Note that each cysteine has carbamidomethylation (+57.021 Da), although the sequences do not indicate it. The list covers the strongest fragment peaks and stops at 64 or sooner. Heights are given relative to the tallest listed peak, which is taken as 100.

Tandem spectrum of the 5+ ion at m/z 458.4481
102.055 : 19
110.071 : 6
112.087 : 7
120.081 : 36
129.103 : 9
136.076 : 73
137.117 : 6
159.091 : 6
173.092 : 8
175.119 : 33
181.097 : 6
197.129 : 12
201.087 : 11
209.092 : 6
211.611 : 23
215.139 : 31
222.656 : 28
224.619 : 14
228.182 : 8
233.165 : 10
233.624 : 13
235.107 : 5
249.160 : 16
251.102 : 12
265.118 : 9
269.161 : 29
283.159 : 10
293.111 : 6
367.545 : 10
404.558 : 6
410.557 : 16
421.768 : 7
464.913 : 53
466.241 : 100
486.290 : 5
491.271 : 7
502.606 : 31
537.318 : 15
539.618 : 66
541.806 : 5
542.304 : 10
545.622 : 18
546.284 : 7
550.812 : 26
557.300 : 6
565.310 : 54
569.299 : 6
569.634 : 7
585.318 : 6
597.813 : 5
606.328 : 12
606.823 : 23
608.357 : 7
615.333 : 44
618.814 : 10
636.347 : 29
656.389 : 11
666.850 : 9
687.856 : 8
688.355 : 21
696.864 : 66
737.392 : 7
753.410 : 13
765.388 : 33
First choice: EPTRVAELYEEELRELRR (prob. 0.99)
Mods: none
Chemical formula: C98H162N30O33
Explained intensity: 68%
From protein: Desmin (DES, P17661)
Residues: 147-164
Neutral mass: 2287.204 Da
Matched peaks: 102.055 [a1], 112.087 [R-NH3 immonium], 136.076 [Y immonium], 173.092 [internal AE-CO], 175.119 [y1], 201.087 [internal AE], 209.092 [b2-H2O], 222.656 [y3^2+], 233.624 [b4-H2O^2+], 265.118 [internal YE-CO], 283.159 [b5-H2O^2+], 293.111 [internal YE], 367.545 [y8^3+], 410.557 [y9^3+], 421.768 [y6^2+], 464.913 [y10^3+], 466.241 [b4-H2O], 486.290 [y7^2+], 502.606 [y11^3+], 541.806 [y8-H2O^2+], 542.304 [y8-NH3^2+], 545.622 [y12^3+], 550.812 [y8^2+], 565.310 [b5-H2O], 569.299 [y13^3+], 569.634 [y13^3+ 13C], 606.328 [y9-H2O^2+], 606.823 [y9-NH3^2+], 615.333 [y9^2+], 636.347 [b6-H2O], 687.856 [y10-H2O^2+], 688.355 [y10-NH3^2+], 696.864 [y10^2+], 753.410 [y11^2+], 765.388 [b7-H2O]

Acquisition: organism=Homo sapiens. The digesting enzyme was trypsin. The data were collected using HCD fragmentation.